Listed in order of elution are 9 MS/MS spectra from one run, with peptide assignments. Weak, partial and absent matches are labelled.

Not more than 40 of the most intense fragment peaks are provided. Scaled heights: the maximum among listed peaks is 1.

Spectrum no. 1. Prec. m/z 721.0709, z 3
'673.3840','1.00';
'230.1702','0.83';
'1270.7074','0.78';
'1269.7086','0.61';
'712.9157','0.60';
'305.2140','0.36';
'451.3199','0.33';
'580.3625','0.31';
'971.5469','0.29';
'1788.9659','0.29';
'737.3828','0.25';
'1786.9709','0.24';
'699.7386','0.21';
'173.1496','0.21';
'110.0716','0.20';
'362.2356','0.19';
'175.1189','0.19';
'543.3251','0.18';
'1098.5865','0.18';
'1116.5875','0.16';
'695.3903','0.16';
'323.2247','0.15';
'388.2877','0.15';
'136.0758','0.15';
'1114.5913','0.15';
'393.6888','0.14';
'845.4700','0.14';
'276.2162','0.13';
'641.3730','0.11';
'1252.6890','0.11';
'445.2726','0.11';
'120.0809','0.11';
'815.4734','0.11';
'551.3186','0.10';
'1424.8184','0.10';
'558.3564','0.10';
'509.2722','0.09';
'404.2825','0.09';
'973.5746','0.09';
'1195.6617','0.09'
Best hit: [+304.2071]-GM[+15.9949]LDPAEK[+304.2071]DEK[+304.2071], high, 99%
Calculated monoisotopic mass: 2160.1918 Da
Precursor error: -0.4 ppm
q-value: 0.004
Species: Homo sapiens
Neutral mass: 2160.191 Da
Fragment ions:
'673.3840','1.00' <b4-CH4SO>;
'230.1702','0.83' <?>;
'1270.7074','0.78' <?>;
'1269.7086','0.61' <?>;
'712.9157','0.60' <y7²⁺>;
'305.2140','0.36' <intact tag>;
'451.3199','0.33' <y1>;
'580.3625','0.31' <y2>;
'971.5469','0.29' <?>;
'1788.9659','0.29' <?>;
'737.3828','0.25' <b4>;
'1786.9709','0.24' <?>;
'699.7386','0.21' <prec-CH4SO³⁺>;
'173.1496','0.21' <?>;
'110.0716','0.20' <?>;
'362.2356','0.19' <b1>;
'175.1189','0.19' <?>;
'543.3251','0.18' <?>;
'1098.5865','0.18' <?>;
'1116.5875','0.16' <?>;
'695.3903','0.16' <y3>;
'323.2247','0.15' <?>;
'388.2877','0.15' <?>;
'136.0758','0.15' <?>;
'1114.5913','0.15' <?>;
'393.6888','0.14' <?>;
'845.4700','0.14' <internal PAEK[+304.2071]D>;
'276.2162','0.13' <?>;
'641.3730','0.11' <?>;
'1252.6890','0.11' <?>;
'445.2726','0.11' <b2-CH4SO>;
'120.0809','0.11' <?>;
'815.4734','0.11' <?>;
'551.3186','0.10' <?>;
'1424.8184','0.10' <y7>;
'558.3564','0.10' <b3-CH4SO>;
'509.2722','0.09' <b2>;
'404.2825','0.09' <?>;
'973.5746','0.09' <?>;
'1195.6617','0.09' <?>

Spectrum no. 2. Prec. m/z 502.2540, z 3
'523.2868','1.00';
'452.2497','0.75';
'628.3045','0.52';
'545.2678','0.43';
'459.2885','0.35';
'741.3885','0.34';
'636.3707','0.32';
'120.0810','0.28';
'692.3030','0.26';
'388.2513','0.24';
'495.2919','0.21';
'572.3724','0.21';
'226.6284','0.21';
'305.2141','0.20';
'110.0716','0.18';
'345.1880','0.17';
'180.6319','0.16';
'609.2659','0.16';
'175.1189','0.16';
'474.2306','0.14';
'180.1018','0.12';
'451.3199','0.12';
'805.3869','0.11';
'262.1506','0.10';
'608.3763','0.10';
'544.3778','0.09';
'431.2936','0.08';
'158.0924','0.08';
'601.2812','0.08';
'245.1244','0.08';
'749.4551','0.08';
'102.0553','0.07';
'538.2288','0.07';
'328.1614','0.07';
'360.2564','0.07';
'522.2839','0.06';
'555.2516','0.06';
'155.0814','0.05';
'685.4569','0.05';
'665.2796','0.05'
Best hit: [+304.2071]-M[+15.9949]ALLM[+31.9898]AEMSR, medium, 75% / [+304.2071]-M[+15.9949]ALLMAEM[+31.9898]SR, very low, 15%
Species: Homo sapiens
Neutral mass: 1503.740 Da
Fragment ions for the leading candidate:
'523.2868','1.00' <b2>;
'452.2497','0.75' <b1>;
'628.3045','0.52' <?>;
'545.2678','0.43' <?>;
'459.2885','0.35' <b2-CH4SO>;
'741.3885','0.34' <?>;
'636.3707','0.32' <b3>;
'120.0810','0.28' <?>;
'692.3030','0.26' <?>;
'388.2513','0.24' <?>;
'495.2919','0.21' <a2>;
'572.3724','0.21' <b3-CH4SO>;
'226.6284','0.21' <?>;
'305.2141','0.20' <intact tag>;
'110.0716','0.18' <?>;
'345.1880','0.17' <?>;
'180.6319','0.16' <?>;
'609.2659','0.16' <?>;
'175.1189','0.16' <y1>;
'474.2306','0.14' <?>;
'180.1018','0.12' <?>;
'451.3199','0.12' <?>;
'805.3869','0.11' <?>;
'262.1506','0.10' <y2>;
'608.3763','0.10' <a3>;
'544.3778','0.09' <?>;
'431.2936','0.08' <?>;
'158.0924','0.08' <y1-NH3>;
'601.2812','0.08' <?>;
'245.1244','0.08' <y2-NH3>;
'749.4551','0.08' <b4>;
'102.0553','0.07' <imm E>;
'538.2288','0.07' <?>;
'328.1614','0.07' <y8³⁺>;
'360.2564','0.07' <?>;
'522.2839','0.06' <?>;
'555.2516','0.06' <?>;
'155.0814','0.05' <?>;
'685.4569','0.05' <b4-CH4SO>;
'665.2796','0.05' <?>

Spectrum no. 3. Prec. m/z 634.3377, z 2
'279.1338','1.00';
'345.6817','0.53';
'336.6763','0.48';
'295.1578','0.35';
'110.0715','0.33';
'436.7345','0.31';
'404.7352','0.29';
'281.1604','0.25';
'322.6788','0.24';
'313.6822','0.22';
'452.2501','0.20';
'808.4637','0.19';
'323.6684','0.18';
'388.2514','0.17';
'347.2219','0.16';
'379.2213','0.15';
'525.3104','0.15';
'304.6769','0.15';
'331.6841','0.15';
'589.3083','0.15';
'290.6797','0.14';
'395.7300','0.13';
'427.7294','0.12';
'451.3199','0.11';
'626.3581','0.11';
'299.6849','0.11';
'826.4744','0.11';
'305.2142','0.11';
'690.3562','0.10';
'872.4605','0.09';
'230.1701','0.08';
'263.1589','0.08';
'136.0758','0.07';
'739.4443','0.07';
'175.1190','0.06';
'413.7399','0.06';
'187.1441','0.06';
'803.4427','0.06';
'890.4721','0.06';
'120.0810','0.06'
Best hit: [+304.2071]-M[+15.9949]HTISVPY, high, 99%
Calculated monoisotopic mass: 1266.6603 Da
Precursor error: +0.4 ppm
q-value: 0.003
Species: Homo sapiens
Neutral mass: 1266.661 Da
Fragment ions:
'279.1338','1.00' <y2>;
'345.6817','0.53' <?>;
'336.6763','0.48' <?>;
'295.1578','0.35' <?>;
'110.0715','0.33' <imm H>;
'436.7345','0.31' <b5-H2O²⁺>;
'404.7352','0.29' <?>;
'281.1604','0.25' <?>;
'322.6788','0.24' <?>;
'313.6822','0.22' <?>;
'452.2501','0.20' <b1>;
'808.4637','0.19' <?>;
'323.6684','0.18' <?>;
'388.2514','0.17' <?>;
'347.2219','0.16' <?>;
'379.2213','0.15' <?>;
'525.3104','0.15' <b2-CH4SO>;
'304.6769','0.15' <?>;
'331.6841','0.15' <?>;
'589.3083','0.15' <b2>;
'290.6797','0.14' <?>;
'395.7300','0.13' <?>;
'427.7294','0.12' <?>;
'451.3199','0.11' <?>;
'626.3581','0.11' <b3-CH4SO>;
'299.6849','0.11' <?>;
'826.4744','0.11' <b5-CH4SO>;
'305.2142','0.11' <intact tag>;
'690.3562','0.10' <b3>;
'872.4605','0.09' <b5-H2O>;
'230.1701','0.08' <?>;
'263.1589','0.08' <?>;
'136.0758','0.07' <imm Y>;
'739.4443','0.07' <b4-CH4SO>;
'175.1190','0.06' <?>;
'413.7399','0.06' <?>;
'187.1441','0.06' <?>;
'803.4427','0.06' <b4>;
'890.4721','0.06' <b5>;
'120.0810','0.06' <?>

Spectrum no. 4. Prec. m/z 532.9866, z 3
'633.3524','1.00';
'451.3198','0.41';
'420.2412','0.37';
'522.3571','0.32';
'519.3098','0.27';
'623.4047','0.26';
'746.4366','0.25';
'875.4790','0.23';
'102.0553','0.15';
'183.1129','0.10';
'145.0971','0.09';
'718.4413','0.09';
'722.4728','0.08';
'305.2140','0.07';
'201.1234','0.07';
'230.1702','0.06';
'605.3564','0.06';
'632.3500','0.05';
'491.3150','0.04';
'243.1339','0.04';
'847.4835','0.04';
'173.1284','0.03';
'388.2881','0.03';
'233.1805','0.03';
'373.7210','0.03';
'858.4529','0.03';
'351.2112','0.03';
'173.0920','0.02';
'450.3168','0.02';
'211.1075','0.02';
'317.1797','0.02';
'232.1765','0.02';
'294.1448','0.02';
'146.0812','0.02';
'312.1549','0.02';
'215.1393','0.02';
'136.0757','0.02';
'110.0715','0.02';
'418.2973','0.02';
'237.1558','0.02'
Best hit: [+304.2071]-DVNLEVTAK[+304.2071], high, 99%
Calculated monoisotopic mass: 1595.9380 Da
Precursor error: +0.0 ppm
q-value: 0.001
Species: Homo sapiens
Neutral mass: 1595.938 Da
Fragment ions:
'633.3524','1.00' <b3>;
'451.3198','0.41' <y1>;
'420.2412','0.37' <b1>;
'522.3571','0.32' <y2>;
'519.3098','0.27' <b2>;
'623.4047','0.26' <y3>;
'746.4366','0.25' <b4>;
'875.4790','0.23' <b5>;
'102.0553','0.15' <imm E>;
'183.1129','0.10' <internal VT-H2O>;
'145.0971','0.09' <internal TA-CO>;
'718.4413','0.09' <a4>;
'722.4728','0.08' <y4>;
'305.2140','0.07' <intact tag>;
'201.1234','0.07' <internal VT>;
'230.1702','0.06' <?>;
'605.3564','0.06' <a3>;
'632.3500','0.05' <?>;
'491.3150','0.04' <a2>;
'243.1339','0.04' <internal LE>;
'847.4835','0.04' <a5>;
'173.1284','0.03' <internal VT-CO>;
'388.2881','0.03' <?>;
'233.1805','0.03' <?>;
'373.7210','0.03' <?>;
'858.4529','0.03' <b5-NH3>;
'351.2112','0.03' <?>;
'173.0920','0.02' <internal TA>;
'450.3168','0.02' <?>;
'211.1075','0.02' <?>;
'317.1797','0.02' <?>;
'232.1765','0.02' <?>;
'294.1448','0.02' <?>;
'146.0812','0.02' <?>;
'312.1549','0.02' <?>;
'215.1393','0.02' <internal LE-CO>;
'136.0757','0.02' <?>;
'110.0715','0.02' <?>;
'418.2973','0.02' <?>;
'237.1558','0.02' <?>

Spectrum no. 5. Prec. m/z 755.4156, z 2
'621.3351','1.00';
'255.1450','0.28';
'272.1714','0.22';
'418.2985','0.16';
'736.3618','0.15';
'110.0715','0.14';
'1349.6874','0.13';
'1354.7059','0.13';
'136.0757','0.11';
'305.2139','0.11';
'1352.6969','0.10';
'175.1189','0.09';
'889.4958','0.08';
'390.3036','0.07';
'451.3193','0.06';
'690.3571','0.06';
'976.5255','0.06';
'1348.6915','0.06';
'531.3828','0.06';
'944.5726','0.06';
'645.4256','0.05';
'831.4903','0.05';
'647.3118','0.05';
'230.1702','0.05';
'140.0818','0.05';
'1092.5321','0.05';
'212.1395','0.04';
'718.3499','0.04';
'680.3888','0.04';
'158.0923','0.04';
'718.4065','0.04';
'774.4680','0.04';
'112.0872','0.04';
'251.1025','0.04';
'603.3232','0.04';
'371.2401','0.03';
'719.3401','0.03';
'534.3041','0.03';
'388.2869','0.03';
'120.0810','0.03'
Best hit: [+304.2071]-LLNEN[+0.9840]SYVPR, high, 99%
Calculated monoisotopic mass: 1508.8159 Da
Precursor error: +0.5 ppm
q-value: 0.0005
Species: Homo sapiens
Neutral mass: 1508.817 Da
Fragment ions:
'621.3351','1.00' <y5>;
'255.1450','0.28' <y2-NH3>;
'272.1714','0.22' <y2>;
'418.2985','0.16' <b1>;
'736.3618','0.15' <y6>;
'110.0715','0.14' <?>;
'1349.6874','0.13' <?>;
'1354.7059','0.13' <?>;
'136.0757','0.11' <imm Y>;
'305.2139','0.11' <intact tag>;
'1352.6969','0.10' <?>;
'175.1189','0.09' <y1>;
'889.4958','0.08' <b5>;
'390.3036','0.07' <a1>;
'451.3193','0.06' <?>;
'690.3571','0.06' <?>;
'976.5255','0.06' <b6>;
'1348.6915','0.06' <?>;
'531.3828','0.06' <b2>;
'944.5726','0.06' <?>;
'645.4256','0.05' <b3>;
'831.4903','0.05' <?>;
'647.3118','0.05' <?>;
'230.1702','0.05' <?>;
'140.0818','0.05' <?>;
'1092.5321','0.05' <y9>;
'212.1395','0.04' <?>;
'718.3499','0.04' <y6-H2O>;
'680.3888','0.04' <?>;
'158.0923','0.04' <y1-NH3>;
'718.4065','0.04' <?>;
'774.4680','0.04' <b4>;
'112.0872','0.04' <imm R-NH3>;
'251.1025','0.04' <internal SY>;
'603.3232','0.04' <y5-H2O>;
'371.2401','0.03' <y3>;
'719.3401','0.03' <y6-NH3>;
'534.3041','0.03' <y4>;
'388.2869','0.03' <?>;
'120.0810','0.03' <?>

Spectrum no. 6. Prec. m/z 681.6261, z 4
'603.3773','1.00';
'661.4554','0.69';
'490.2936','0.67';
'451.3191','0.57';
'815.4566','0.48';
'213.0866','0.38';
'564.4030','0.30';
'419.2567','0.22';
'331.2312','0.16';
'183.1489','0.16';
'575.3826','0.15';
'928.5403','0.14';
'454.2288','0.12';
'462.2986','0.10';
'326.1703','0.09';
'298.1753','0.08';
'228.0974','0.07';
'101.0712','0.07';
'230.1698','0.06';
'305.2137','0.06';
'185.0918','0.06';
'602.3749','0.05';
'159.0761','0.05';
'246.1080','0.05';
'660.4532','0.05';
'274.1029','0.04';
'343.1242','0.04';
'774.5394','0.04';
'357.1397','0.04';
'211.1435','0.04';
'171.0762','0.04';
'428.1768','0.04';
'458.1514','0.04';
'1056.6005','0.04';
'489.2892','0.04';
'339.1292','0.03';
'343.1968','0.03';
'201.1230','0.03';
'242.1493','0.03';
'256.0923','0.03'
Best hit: [+304.2071]-NALPDIQSSAATDGTSDLPLK[+304.2071] at M+1, high, 99%
Calculated monoisotopic mass: 2721.4682 Da
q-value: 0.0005
Species: Homo sapiens
Neutral mass: 2722.475 Da (M+1 peak)
Fragment ions:
'603.3773','1.00' <b3>;
'661.4554','0.69' <y3>;
'490.2936','0.67' <b2>;
'451.3191','0.57' <y1>;
'815.4566','0.48' <b5>;
'213.0866','0.38' <internal PD>;
'564.4030','0.30' <y2>;
'419.2567','0.22' <b1>;
'331.2312','0.16' <y3²⁺>;
'183.1489','0.16' <internal LP-CO>;
'575.3826','0.15' <a3>;
'928.5403','0.14' <b6>;
'454.2288','0.12' <internal PDIQ>;
'462.2986','0.10' <a2>;
'326.1703','0.09' <internal LPD>;
'298.1753','0.08' <?>;
'228.0974','0.07' <internal SSA-H2O>;
'101.0712','0.07' <imm Q>;
'230.1698','0.06' <?>;
'305.2137','0.06' <intact tag>;
'185.0918','0.06' <internal PD-CO>;
'602.3749','0.05' <?>;
'159.0761','0.05' <internal SA>;
'246.1080','0.05' <internal SSA>;
'660.4532','0.05' <?>;
'274.1029','0.04' <internal TDG>;
'343.1242','0.04' <?>;
'774.5394','0.04' <y4>;
'357.1397','0.04' <?>;
'211.1435','0.04' <internal LP>;
'171.0762','0.04' <?>;
'428.1768','0.04' <?>;
'458.1514','0.04' <?>;
'1056.6005','0.04' <b7>;
'489.2892','0.04' <?>;
'339.1292','0.03' <?>;
'343.1968','0.03' <?>;
'201.1230','0.03' <?>;
'242.1493','0.03' <internal IQ>;
'256.0923','0.03' <internal TDG-H2O>

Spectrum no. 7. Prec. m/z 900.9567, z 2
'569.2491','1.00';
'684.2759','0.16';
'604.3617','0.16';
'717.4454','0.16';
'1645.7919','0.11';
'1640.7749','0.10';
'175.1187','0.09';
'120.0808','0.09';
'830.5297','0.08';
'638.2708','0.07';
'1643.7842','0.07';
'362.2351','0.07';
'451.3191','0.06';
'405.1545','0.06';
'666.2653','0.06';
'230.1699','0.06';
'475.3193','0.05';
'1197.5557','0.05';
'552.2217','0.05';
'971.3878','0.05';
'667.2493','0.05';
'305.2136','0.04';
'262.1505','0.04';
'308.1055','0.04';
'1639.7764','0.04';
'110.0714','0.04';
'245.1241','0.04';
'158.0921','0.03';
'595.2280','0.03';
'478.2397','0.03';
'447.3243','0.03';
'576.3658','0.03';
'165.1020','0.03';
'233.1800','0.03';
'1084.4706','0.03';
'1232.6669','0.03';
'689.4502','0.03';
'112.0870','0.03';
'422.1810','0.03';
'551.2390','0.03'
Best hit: [+304.2071]-GLELIASEN[+0.9840]FC[+57.0215]SR, high, 99%
Calculated monoisotopic mass: 1799.9048 Da
Precursor error: -3.3 ppm
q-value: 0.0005
Species: Homo sapiens
Neutral mass: 1799.899 Da
Fragment ions:
'569.2491','1.00' <y4>;
'684.2759','0.16' <y5>;
'604.3617','0.16' <b3>;
'717.4454','0.16' <b4>;
'1645.7919','0.11' <?>;
'1640.7749','0.10' <?>;
'175.1187','0.09' <y1>;
'120.0808','0.09' <imm F>;
'830.5297','0.08' <b5>;
'638.2708','0.07' <?>;
'1643.7842','0.07' <?>;
'362.2351','0.07' <b1>;
'451.3191','0.06' <?>;
'405.1545','0.06' <y3-NH3>;
'666.2653','0.06' <y5-H2O>;
'230.1699','0.06' <?>;
'475.3193','0.05' <b2>;
'1197.5557','0.05' <y10>;
'552.2217','0.05' <y4-NH3>;
'971.3878','0.05' <y8>;
'667.2493','0.05' <y5-NH3>;
'305.2136','0.04' <intact tag>;
'262.1505','0.04' <y2>;
'308.1055','0.04' <internal FC[+57.0215]>;
'1639.7764','0.04' <?>;
'110.0714','0.04' <?>;
'245.1241','0.04' <y2-NH3>;
'158.0921','0.03' <y1-NH3>;
'595.2280','0.03' <?>;
'478.2397','0.03' <?>;
'447.3243','0.03' <a2>;
'576.3658','0.03' <a3>;
'165.1020','0.03' <?>;
'233.1800','0.03' <?>;
'1084.4706','0.03' <y9>;
'1232.6669','0.03' <b9>;
'689.4502','0.03' <a4>;
'112.0870','0.03' <imm R-NH3>;
'422.1810','0.03' <y3>;
'551.2390','0.03' <y4-H2O>

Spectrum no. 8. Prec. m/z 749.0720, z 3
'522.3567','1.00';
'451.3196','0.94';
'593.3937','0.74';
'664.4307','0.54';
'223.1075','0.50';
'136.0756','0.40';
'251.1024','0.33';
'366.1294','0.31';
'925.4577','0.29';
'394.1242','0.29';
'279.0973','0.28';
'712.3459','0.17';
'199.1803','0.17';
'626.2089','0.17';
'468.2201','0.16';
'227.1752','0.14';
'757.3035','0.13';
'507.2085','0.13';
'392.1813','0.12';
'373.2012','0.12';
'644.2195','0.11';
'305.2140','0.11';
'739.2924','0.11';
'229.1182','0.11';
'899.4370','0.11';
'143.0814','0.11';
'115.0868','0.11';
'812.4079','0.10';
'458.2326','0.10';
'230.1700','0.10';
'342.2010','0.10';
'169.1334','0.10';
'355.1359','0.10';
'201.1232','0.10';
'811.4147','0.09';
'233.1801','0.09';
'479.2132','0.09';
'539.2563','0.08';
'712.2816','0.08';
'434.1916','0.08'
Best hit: SYDYDLIIIGGGSGGLAAAK[+304.2071], fairly high, 90%
Calculated monoisotopic mass: 2244.1963 Da
Precursor error: -0.9 ppm
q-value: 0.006
Species: Homo sapiens
Neutral mass: 2244.194 Da
Fragment ions:
'522.3567','1.00' <y2>;
'451.3196','0.94' <y1>;
'593.3937','0.74' <y3>;
'664.4307','0.54' <y4>;
'223.1075','0.50' <a2>;
'136.0756','0.40' <imm Y>;
'251.1024','0.33' <b2>;
'366.1294','0.31' <b3>;
'925.4577','0.29' <?>;
'394.1242','0.29' <internal DYD>;
'279.0973','0.28' <internal YD>;
'712.3459','0.17' <?>;
'199.1803','0.17' <internal LI-CO>;
'626.2089','0.17' <b5-H2O>;
'468.2201','0.16' <?>;
'227.1752','0.14' <internal LI>;
'757.3035','0.13' <b6>;
'507.2085','0.13' <internal DYDL>;
'392.1813','0.12' <internal YDL>;
'373.2012','0.12' <?>;
'644.2195','0.11' <b5>;
'305.2140','0.11' <intact tag>;
'739.2924','0.11' <b6-H2O>;
'229.1182','0.11' <internal DL>;
'899.4370','0.11' <?>;
'143.0814','0.11' <internal AA>;
'115.0868','0.11' <internal AA-CO>;
'812.4079','0.10' <?>;
'458.2326','0.10' <?>;
'230.1700','0.10' <?>;
'342.2010','0.10' <internal DLI>;
'169.1334','0.10' <?>;
'355.1359','0.10' <?>;
'201.1232','0.10' <internal DL-CO>;
'811.4147','0.09' <?>;
'233.1801','0.09' <?>;
'479.2132','0.09' <?>;
'539.2563','0.08' <?>;
'712.2816','0.08' <?>;
'434.1916','0.08' <?>

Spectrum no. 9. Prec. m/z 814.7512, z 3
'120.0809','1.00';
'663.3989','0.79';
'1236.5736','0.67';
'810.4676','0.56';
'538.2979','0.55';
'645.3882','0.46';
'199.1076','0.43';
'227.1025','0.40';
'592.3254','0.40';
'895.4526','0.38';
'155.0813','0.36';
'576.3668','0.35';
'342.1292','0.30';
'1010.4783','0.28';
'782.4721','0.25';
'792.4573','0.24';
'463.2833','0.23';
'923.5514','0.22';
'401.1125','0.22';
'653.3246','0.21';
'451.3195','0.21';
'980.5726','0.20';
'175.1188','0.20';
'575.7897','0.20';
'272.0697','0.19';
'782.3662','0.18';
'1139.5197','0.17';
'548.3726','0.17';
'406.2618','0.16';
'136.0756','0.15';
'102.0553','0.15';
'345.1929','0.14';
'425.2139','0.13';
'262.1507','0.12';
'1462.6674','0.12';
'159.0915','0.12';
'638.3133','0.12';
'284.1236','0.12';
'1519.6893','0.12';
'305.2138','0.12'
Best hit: [+304.2071]-TGLSFLGPEPEDLEDLYSR, high, 99%
Calculated monoisotopic mass: 2441.2287 Da
Precursor error: +1.3 ppm
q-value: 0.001
Species: Homo sapiens
Neutral mass: 2441.232 Da
Fragment ions:
'120.0809','1.00' <imm F>;
'663.3989','0.79' <b4>;
'1236.5736','0.67' <y10>;
'810.4676','0.56' <b5>;
'538.2979','0.55' <y4>;
'645.3882','0.46' <b4-H2O>;
'199.1076','0.43' <internal PE-CO>;
'227.1025','0.40' <internal PE>;
'592.3254','0.40' <?>;
'895.4526','0.38' <y7>;
'155.0813','0.36' <internal GP>;
'576.3668','0.35' <b3>;
'342.1292','0.30' <internal PED>;
'1010.4783','0.28' <y8>;
'782.4721','0.25' <a5>;
'792.4573','0.24' <b5-H2O>;
'463.2833','0.23' <b2>;
'923.5514','0.22' <b6>;
'401.1125','0.22' <?>;
'653.3246','0.21' <y5>;
'451.3195','0.21' <?>;
'980.5726','0.20' <b7>;
'175.1188','0.20' <y1>;
'575.7897','0.20' <?>;
'272.0697','0.19' <?>;
'782.3662','0.18' <y6>;
'1139.5197','0.17' <y9>;
'548.3726','0.17' <a3>;
'406.2618','0.16' <b1>;
'136.0756','0.15' <imm Y>;
'102.0553','0.15' <imm E>;
'345.1929','0.14' <?>;
'425.2139','0.13' <y3>;
'262.1507','0.12' <y2>;
'1462.6674','0.12' <y12>;
'159.0915','0.12' <?>;
'638.3133','0.12' <?>;
'284.1236','0.12' <internal GPE>;
'1519.6893','0.12' <y13>;
'305.2138','0.12' <intact tag>

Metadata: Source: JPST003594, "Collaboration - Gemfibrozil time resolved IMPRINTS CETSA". The biological source of the sample is Homo sapiens. The sample: strain: PC3; fraction: 8. The protease here was trypsin. Precursors were fragmented using HCD; instrument: Q Exactive.